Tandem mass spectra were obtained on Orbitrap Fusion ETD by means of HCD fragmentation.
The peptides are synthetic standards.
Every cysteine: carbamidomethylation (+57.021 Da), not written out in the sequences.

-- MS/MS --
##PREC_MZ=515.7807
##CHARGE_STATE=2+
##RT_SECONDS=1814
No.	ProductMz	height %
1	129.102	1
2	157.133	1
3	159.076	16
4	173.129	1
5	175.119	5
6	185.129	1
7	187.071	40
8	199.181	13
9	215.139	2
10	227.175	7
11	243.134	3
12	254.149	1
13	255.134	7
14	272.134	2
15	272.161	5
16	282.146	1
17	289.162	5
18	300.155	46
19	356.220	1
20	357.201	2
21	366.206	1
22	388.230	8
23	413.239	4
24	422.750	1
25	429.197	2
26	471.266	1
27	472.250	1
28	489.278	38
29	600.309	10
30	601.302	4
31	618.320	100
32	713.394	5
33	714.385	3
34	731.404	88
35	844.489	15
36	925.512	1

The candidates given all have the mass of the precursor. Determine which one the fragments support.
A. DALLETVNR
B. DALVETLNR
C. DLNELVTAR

Answer: A
Ion types: b and y; matched: 12 for A, 8 for B and 1 for C.

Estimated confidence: 0.99
What each peak is: internal-AL-CO 157.13 | a2 159.08 | y1 175.12 | internal-AL 185.13 | b2 187.07 | internal-LL-CO 199.18 | internal-LE-CO 215.14 | internal-LL 227.18 | internal-LE 243.13 | y2-NH3 272.13 | a3 272.16 | b3-H2O 282.15 | y2 289.16 | b3 300.16 | internal-LLE 356.22 | y6-H2O^2 357.20 | y6^2 366.21 | y3 388.23 | b4 413.24 | y7^2 422.75 | y4-H2O 471.27 | y4-NH3 472.25 | y4 489.28 | y5-H2O 600.31 | y5-H2O isotope 601.30 | y5 618.32 | y6-H2O 713.39 | y6-NH3 714.39 | y6 731.40 | y7 844.49